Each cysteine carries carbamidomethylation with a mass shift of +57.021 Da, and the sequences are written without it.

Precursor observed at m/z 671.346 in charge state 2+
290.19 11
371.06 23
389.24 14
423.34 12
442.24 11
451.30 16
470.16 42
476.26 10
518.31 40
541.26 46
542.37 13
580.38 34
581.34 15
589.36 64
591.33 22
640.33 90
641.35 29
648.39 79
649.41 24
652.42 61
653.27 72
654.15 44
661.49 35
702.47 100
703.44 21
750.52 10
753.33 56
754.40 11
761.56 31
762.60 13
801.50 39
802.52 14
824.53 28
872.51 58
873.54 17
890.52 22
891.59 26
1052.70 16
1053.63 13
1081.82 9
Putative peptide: CN[-17.0265]LVAVIAEVDR (moderate)
Identified fragments:
y6+: 702.47
b6+: 640.33
y5+: 589.36
y8+: 872.51
b7+: 753.33
b5+: 541.26
b4+: 470.16
y4+: 518.31
y7+: 801.50
b6+ M+1: 641.35
b8+: 824.53
b3+: 371.06
y11++: 591.33
y6+ M+1: 703.44
y8+ M+1: 873.54
b10+: 1052.70
y7+ M+1: 802.52
y3+: 389.24
b5+ M+1: 542.37
b10+ M+1: 1053.63
y2+: 290.19
b7+ M+1: 754.40
a4+: 442.24

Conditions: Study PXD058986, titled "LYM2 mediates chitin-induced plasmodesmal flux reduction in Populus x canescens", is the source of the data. Species sampled: Populus tremula x Populus alba. Sample details: strain: INRA 717-1B4; material: leaf; extract: chitin bead affinity pull-down, SDS-PAGE gel slice in-gel tryptic digest. Protease used: trypsin. Spectra from LTQ Orbitrap Velos. Expect fragment mass errors of up to 0.5 m/z.